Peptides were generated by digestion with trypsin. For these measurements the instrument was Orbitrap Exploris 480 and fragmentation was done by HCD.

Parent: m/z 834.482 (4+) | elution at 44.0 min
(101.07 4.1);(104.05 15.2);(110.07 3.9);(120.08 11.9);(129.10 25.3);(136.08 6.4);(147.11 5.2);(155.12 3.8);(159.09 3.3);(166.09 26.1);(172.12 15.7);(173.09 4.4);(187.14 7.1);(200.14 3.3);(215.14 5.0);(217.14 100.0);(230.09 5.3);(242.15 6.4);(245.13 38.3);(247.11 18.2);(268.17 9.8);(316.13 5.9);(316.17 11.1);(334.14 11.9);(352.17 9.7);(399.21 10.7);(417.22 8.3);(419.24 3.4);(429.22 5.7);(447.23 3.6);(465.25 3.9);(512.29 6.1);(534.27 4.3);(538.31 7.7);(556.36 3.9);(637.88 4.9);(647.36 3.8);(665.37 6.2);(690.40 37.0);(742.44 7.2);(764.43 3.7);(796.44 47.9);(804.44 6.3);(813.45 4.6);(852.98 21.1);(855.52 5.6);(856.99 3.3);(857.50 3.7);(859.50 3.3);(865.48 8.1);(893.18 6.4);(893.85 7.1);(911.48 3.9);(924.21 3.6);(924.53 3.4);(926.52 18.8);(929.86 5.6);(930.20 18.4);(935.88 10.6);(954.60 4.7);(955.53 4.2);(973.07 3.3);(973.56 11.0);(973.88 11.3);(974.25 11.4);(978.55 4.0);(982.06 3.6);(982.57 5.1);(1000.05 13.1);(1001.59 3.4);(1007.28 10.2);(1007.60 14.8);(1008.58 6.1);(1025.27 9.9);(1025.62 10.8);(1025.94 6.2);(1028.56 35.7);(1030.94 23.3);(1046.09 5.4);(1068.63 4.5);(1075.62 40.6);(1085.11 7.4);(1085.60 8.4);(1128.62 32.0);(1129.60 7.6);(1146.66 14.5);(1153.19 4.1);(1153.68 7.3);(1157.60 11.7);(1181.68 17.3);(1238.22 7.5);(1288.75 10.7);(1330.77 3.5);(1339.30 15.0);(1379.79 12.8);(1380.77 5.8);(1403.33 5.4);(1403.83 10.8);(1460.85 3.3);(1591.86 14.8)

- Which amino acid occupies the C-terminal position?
  It is lysine (K).

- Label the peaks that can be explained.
  y1 +K 147.11, y5 665.37, y6 +V 764.43, y7 +T 865.48, y9 +PI 1075.62, y9++ 538.31, y10 +A 1146.66, y11++ +K 637.88, y14++ +FAD 804.44, y17++ +IEL 982.06, y18++ +K 1046.09, y21++ +GTI 1181.68, y22++ +L 1238.22, y23++ +T 1288.75, y23+++ 859.50, y24+++ +T 893.18, y25+++ +Q 935.88, y29+++ 1068.63, b2 +MI 245.13, b3 +A 316.17, b4 +T 417.22, b18++ 973.56, y1-H2O 129.10, b4-H2O 399.21, b5-H2O 512.29, b9-H2O 955.53, a2 217.14, Q immonium 101.07, M immonium 104.05, F immonium 120.08, y17++ 13C 982.57

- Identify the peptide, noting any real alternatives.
  MIATIQTTLGTIKIELFADKAPITVENFKK
Match confidence: very high
Other possibilities: nothing close
Probable second peptide in the scan: VM(+15.99)SLGFFLPDPEQAVIWRGPVK/3 at m/z 834.79, with b2 247.11, b3 334.14, b4 447.23, y5 556.36, y6 742.44, y7 855.52, y8 954.60, y12 1379.79, y14 1591.86